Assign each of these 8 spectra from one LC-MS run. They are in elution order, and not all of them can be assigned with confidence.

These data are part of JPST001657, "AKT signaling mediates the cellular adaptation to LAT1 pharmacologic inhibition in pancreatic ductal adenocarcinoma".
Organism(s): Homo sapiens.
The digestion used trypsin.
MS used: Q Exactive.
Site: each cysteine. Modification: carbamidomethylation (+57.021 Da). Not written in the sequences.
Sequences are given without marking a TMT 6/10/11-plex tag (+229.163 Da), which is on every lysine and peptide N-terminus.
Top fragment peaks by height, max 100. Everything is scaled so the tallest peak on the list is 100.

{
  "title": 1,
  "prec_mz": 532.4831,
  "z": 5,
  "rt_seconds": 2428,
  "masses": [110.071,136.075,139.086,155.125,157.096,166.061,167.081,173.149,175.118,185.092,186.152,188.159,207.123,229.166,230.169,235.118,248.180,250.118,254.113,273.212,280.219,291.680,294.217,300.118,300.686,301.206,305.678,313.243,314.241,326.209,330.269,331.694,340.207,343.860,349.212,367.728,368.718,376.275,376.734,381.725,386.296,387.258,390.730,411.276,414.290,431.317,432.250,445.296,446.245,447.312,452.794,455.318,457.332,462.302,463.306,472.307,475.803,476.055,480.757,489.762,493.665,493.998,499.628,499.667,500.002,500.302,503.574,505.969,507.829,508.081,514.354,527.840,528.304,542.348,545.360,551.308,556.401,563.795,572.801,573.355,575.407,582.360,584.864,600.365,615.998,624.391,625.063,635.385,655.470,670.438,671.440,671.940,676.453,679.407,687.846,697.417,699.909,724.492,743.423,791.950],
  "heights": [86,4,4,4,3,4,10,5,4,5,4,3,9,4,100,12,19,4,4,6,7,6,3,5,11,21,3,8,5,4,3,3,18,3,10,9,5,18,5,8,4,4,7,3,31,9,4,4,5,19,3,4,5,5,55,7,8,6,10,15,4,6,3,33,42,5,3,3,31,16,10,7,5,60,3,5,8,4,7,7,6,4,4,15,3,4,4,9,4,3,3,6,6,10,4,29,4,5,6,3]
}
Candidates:
1. ALQHT[Phospho]ESPSETNKPHSK (65%)
2. ALQHTES[Phospho]PSETNKPHSK (35%)
Explained peaks under the best match: 110.071 = immonium H, 157.096 = internal SP-CO, 167.081 = internal SP-H2O, 185.092 = internal SP, 207.123 = internal PH-CO, 230.169 = intact tag, 235.118 = internal PH, 273.212 = a1, 291.680 = y3-H2O²⁺, 300.686 = y3²⁺, 301.206 = b1, 331.694 = b4-NH3²⁺, 340.207 = b4²⁺, 349.212 = y4²⁺, 376.275 = y1, 381.725 = b5-H3PO4²⁺, 386.296 = a2, 414.290 = b2, 445.296 = y2-H2O, 446.245 = b6-H3PO4²⁺, 455.318 = internal KP, 463.306 = y2, 472.307 = internal NK, 489.762 = b7-H3PO4²⁺, 514.354 = a3, 527.840 = y5²⁺, 528.304 = y10³⁺, 542.348 = b3, 573.355 = internal TNK, 582.360 = y3-H2O, 584.864 = y6²⁺, 600.365 = y3, 635.385 = y7²⁺, 679.407 = b4, 697.417 = y4, 699.909 = y8²⁺, 743.423 = y9²⁺, 791.950 = y10²⁺

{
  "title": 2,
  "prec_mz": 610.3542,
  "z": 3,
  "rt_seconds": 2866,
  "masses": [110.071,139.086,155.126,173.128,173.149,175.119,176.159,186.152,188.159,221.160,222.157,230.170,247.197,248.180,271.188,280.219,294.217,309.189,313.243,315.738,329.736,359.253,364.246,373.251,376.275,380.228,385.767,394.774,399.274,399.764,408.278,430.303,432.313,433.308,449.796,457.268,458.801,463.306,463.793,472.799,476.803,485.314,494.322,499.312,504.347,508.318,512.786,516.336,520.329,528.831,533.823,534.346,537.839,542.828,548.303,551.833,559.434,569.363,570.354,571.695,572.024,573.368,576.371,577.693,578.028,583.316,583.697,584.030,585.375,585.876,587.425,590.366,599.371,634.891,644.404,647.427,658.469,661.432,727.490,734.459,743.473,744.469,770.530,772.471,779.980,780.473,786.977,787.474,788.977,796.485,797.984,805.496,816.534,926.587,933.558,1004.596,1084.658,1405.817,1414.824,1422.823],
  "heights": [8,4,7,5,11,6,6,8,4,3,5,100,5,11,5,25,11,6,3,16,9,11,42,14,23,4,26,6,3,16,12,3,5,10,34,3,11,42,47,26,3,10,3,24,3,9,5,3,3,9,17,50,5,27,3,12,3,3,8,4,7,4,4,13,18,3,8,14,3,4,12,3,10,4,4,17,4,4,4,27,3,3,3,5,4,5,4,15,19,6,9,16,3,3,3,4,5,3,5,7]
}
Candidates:
1. KAS[Phospho]AQASLASK (99%)
Theoretical neutral mass: 1828.0428 Da
Explained peaks: 230.170 = intact tag, 294.217 = b1²⁺, 329.736 = b2²⁺, 359.253 = y1-NH3, 364.246 = b3-H3PO4²⁺, 376.275 = y1, 399.764 = b4-H3PO4²⁺, 463.306 = y2, 463.793 = b5-H3PO4²⁺, 499.312 = b6-H3PO4²⁺, 512.786 = b5²⁺, 516.336 = y3-H2O, 534.346 = y3, 542.828 = b7-H3PO4²⁺, 548.303 = b6²⁺, 559.434 = a1, 577.693 = prec-H3PO4³⁺, 578.028 = prec-H3PO4³⁺+i, 587.425 = b1, 599.371 = b8-H3PO4²⁺, 634.891 = b9-H3PO4²⁺, 647.427 = y4, 658.469 = b2, 727.490 = b3-H3PO4, 734.459 = y5, 787.474 = y6-H2O, 805.496 = y6, 926.587 = b5-H3PO4, 933.558 = y7, 1004.596 = y8, 1084.658 = b7-H3PO4

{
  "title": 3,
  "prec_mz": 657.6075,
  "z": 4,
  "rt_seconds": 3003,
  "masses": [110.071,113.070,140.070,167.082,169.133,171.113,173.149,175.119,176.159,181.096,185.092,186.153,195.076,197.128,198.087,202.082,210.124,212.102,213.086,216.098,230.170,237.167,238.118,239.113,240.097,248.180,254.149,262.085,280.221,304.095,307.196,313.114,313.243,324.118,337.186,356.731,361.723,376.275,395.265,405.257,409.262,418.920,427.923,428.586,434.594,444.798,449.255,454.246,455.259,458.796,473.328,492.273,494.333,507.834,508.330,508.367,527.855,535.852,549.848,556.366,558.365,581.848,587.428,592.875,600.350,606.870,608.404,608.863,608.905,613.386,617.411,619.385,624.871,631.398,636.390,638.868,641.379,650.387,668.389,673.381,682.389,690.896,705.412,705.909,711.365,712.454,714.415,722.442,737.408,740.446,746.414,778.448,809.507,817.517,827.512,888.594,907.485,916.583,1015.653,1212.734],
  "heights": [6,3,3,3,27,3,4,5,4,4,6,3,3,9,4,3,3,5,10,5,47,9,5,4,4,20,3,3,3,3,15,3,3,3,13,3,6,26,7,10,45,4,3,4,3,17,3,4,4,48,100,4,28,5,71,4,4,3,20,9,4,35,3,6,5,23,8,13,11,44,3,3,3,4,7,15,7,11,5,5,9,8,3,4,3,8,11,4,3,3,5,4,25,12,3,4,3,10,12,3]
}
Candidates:
1. KTEVVM[Oxidation]NSQQTPVGT[Phospho]PK (99%)
Theoretical neutral mass: 2626.4010 Da
Explained peaks: 169.133 = internal PV-CO, 197.128 = internal PV, 198.087 = internal SQ-H2O, 202.082 = internal NS, 216.098 = internal SQ, 230.170 = intact tag, 237.167 = y2²⁺, 254.149 = internal PVG, 262.085 = internal M[Oxidation]N, 307.196 = y4-H3PO4²⁺, 356.731 = y5-H3PO4²⁺, 376.275 = y1, 405.257 = y6-H3PO4²⁺, 409.262 = b3²⁺, 454.246 = y6²⁺, 458.796 = b4²⁺, 473.328 = y2, 508.330 = b5²⁺, 556.366 = y3-H3PO4, 581.848 = b6²⁺, 587.428 = b1, 613.386 = y4-H3PO4, 638.868 = b7²⁺, 673.381 = b8-H2O²⁺, 682.389 = b8²⁺, 711.365 = y4, 712.454 = y5-H3PO4, 737.408 = b9-H2O²⁺, 746.414 = b9²⁺, 809.507 = y6-H3PO4, 817.517 = b3, 888.594 = a4, 907.485 = y6, 916.583 = b4, 1015.653 = b5, 1212.734 = b7-CH4SO

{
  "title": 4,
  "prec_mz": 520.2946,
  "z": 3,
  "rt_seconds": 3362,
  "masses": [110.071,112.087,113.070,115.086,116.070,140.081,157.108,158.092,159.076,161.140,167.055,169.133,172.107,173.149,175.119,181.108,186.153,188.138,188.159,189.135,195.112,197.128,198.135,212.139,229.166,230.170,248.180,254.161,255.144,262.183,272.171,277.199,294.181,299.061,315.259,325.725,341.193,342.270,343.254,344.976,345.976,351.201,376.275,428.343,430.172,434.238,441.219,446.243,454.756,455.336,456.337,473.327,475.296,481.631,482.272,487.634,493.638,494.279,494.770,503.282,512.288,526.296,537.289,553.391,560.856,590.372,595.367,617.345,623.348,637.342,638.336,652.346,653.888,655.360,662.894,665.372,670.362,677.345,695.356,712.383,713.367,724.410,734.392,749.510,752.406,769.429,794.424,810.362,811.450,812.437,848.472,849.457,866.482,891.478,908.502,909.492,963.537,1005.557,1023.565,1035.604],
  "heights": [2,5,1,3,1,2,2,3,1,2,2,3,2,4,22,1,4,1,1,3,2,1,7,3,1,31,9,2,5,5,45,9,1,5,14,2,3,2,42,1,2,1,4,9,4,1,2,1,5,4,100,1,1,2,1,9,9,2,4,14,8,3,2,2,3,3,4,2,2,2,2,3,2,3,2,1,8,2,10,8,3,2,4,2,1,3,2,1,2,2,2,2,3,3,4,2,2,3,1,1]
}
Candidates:
1. LLPPVGTGRS[Phospho]PR (99%)
Theoretical neutral mass: 1557.8595 Da
Explained peaks: 112.087 = immonium R-NH3, 157.108 = y1-H2O, 158.092 = y1-NH3, 159.076 = internal GT, 169.133 = internal PV-CO, 175.119 = y1, 195.112 = internal PP, 197.128 = internal PV, 230.170 = intact tag, 254.161 = y2-H2O, 255.144 = y2-NH3, 272.171 = y2, 294.181 = internal PPV, 315.259 = a1, 341.193 = y3-H3PO4, 343.254 = b1, 351.201 = internal PPVG, 428.343 = a2, 454.756 = y9-H3PO4²⁺, 456.337 = b2, 487.634 = prec-H3PO4³⁺, 503.282 = y10-H3PO4²⁺, 553.391 = b3, 560.856 = b9²⁺, 595.367 = b10-H3PO4²⁺, 655.360 = y6-H3PO4, 712.383 = y7-H3PO4, 749.510 = b5, 810.362 = y7, 811.450 = y8-H3PO4, 908.502 = y9-H3PO4, 1005.557 = y10-H3PO4

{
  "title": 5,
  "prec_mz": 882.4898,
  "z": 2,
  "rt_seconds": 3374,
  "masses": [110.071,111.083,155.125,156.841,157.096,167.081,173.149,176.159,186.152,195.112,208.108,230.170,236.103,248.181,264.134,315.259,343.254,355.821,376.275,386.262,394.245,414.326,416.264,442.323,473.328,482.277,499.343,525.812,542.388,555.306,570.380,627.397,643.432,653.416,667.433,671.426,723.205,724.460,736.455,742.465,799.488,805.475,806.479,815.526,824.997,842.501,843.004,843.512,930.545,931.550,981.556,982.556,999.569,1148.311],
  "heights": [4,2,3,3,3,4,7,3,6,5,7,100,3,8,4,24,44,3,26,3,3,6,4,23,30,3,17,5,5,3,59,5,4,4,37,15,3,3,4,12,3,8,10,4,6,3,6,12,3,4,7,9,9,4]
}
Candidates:
1. LVGATATSS[Phospho]PPPK (98%)
Theoretical neutral mass: 1762.9636 Da
Explained peaks: 157.096 = internal VG, 195.112 = internal PP, 230.170 = intact tag, 315.259 = a1, 343.254 = b1, 376.275 = y1, 414.326 = a2, 442.323 = b2, 473.328 = y2, 499.343 = b3, 542.388 = a4, 570.380 = b4, 643.432 = a5, 653.416 = b5-H2O, 667.433 = y4, 671.426 = b5, 724.460 = b6-H2O, 736.455 = y5-H3PO4, 742.465 = b6, 843.512 = b7, 930.545 = b8, 931.550 = b8+i, 999.569 = b9-H3PO4

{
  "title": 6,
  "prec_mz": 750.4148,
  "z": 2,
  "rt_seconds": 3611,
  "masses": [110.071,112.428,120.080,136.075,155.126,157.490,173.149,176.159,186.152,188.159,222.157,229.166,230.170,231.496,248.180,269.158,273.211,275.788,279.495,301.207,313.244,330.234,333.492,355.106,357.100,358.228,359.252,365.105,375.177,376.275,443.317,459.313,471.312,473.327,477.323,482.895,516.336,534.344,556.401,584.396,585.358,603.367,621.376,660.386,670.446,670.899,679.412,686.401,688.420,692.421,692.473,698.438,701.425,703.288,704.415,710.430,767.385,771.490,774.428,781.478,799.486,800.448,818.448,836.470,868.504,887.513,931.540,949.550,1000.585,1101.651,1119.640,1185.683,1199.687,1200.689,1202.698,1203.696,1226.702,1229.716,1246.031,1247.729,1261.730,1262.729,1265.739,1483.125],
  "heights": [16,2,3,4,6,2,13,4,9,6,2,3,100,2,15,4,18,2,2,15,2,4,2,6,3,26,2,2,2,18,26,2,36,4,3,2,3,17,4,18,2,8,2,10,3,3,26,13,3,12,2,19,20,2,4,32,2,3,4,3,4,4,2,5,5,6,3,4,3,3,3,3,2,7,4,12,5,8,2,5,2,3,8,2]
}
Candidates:
1. AGLLNTS[Phospho]GTK (95%)
Theoretical neutral mass: 1498.8162 Da
Explained peaks: 230.170 = intact tag, 273.211 = a1, 301.207 = b1, 330.234 = a2, 358.228 = b2, 359.252 = y1-NH3, 376.275 = y1, 443.317 = a3, 459.313 = y2-H2O, 471.312 = b3, 477.323 = y2, 516.336 = y3-H2O, 534.344 = y3, 556.401 = a4, 584.396 = b4, 603.367 = y4-H3PO4, 670.446 = a5, 698.438 = b5, 701.425 = prec-H3PO4²⁺, 704.415 = y5-H3PO4, 771.490 = a6, 781.478 = b6-H2O, 799.486 = b6, 818.448 = y6-H3PO4, 868.504 = b7-H3PO4, 931.540 = y7-H3PO4, 1101.651 = y9-H3PO4

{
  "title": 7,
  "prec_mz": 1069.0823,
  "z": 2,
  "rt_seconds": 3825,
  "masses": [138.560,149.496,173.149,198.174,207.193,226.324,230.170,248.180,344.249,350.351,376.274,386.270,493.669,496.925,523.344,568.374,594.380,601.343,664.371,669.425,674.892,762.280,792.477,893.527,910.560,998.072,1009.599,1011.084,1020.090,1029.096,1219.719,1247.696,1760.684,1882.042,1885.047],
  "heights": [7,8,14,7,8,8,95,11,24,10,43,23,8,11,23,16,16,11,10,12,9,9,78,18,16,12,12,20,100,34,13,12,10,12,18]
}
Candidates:
1. RLS[Phospho]EQLAHTPTAFK (98%)
Theoretical neutral mass: 2136.1498 Da
Explained peaks: 230.170 = intact tag, 376.274 = y1, 386.270 = b1, 523.344 = y2, 568.374 = b3-H3PO4, 594.380 = y3, 792.477 = y5, 893.527 = y6, 1009.599 = b7-H3PO4, 1020.090 = prec-H3PO4²⁺, 1247.696 = b9-H3PO4

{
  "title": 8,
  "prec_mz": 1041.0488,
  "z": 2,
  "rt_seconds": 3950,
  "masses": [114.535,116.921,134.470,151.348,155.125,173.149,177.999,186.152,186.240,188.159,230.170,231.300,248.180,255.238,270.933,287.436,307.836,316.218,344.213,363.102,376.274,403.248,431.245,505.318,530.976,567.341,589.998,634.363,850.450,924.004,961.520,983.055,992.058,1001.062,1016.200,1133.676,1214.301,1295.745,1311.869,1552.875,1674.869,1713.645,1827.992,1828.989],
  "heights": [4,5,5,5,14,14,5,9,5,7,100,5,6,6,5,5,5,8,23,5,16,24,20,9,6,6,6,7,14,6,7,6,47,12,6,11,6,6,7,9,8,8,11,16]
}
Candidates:
1. NSPTFKS[Phospho]FEEK (99%)
Theoretical neutral mass: 2080.0851 Da
Explained peaks: 230.170 = intact tag, 316.218 = a1, 344.213 = b1, 376.274 = y1, 403.248 = a2, 431.245 = b2, 505.318 = y2, 567.341 = b6²⁺, 634.363 = y3, 850.450 = y5-H3PO4, 992.058 = prec-H3PO4²⁺, 1133.676 = b6, 1552.875 = y9-H3PO4